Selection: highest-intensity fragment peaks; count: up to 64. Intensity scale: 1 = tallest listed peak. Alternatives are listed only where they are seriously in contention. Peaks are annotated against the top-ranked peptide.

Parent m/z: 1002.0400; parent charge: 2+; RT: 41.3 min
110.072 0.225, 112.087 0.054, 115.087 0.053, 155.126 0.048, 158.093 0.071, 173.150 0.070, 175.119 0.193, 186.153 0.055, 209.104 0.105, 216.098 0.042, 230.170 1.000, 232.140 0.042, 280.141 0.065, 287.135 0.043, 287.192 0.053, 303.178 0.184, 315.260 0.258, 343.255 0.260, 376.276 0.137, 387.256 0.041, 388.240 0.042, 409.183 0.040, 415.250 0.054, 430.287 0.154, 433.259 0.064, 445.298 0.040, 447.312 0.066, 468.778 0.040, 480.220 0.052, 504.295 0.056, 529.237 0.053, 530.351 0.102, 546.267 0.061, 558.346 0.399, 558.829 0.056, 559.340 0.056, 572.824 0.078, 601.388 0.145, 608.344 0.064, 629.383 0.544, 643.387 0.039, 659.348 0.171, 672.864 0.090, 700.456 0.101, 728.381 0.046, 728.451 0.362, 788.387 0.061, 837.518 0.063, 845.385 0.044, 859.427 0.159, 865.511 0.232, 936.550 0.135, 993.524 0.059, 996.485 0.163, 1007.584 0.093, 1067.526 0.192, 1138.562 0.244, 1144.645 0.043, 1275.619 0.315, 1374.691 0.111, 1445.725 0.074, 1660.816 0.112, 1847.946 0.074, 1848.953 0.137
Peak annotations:
- y1 +R, 175.119
- y2 +G, 232.140
- y3 +A, 303.178
- y5 +NE, 546.267
- y6 +I, 659.348
- y7 +E, 788.387
- y8 +A, 859.427
- y9 +H, 996.485
- y10 +A, 1067.526
- y11 +A, 1138.562
- y12 +H, 1275.619
- y13 +V, 1374.691
- y14 +A, 1445.725
- y16 +SQ, 1660.816
- b1 +[+229.1629]-I, 343.255
- b2 +S, 430.287
- b3 +Q, 558.346
- b4 +A, 629.383
- b5 +V, 728.451
- b6 +H, 865.511
- b7 +A, 936.550
- b8 +A, 1007.584
- b8++, 504.295
- b9 +H, 1144.645
- b9++, 572.824
- b10++ +A, 608.344
- b11++ +E, 672.864
- y1-NH3, 158.093
- y5-NH3, 529.237
- a1, 315.260
- a3, 530.351
- a4, 601.388
- a5, 700.456
- a6, 837.518
- precursor-NH3++, 993.524
- int HA, 209.104
- int SQ, 216.098
- int HAA, 280.141
- int SQA, 287.135
- int AHAE, 409.183
- imm(H), 110.072
- imm(R-NH3), 112.087
- whole tag, 230.170
First choice: [+229.1629]-ISQAVHAAHAEINEAGR 0.99
Modified residues: a TMT 6/10/11-plex tag on the N-terminus | Calculated monoisotopic mass: 2002.0547 Da | Precursor mass error: +5.3 ppm | Backbone bonds with an ion: 15 of 16 | Taxon: Gallus gallus | Precursor neutral mass: 2002.065 Da | Stretches of unproven order: N13-E14

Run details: Species of origin: Mus musculus. The digesting enzyme was trypsin. The instrument in this experiment was Q Exactive HF.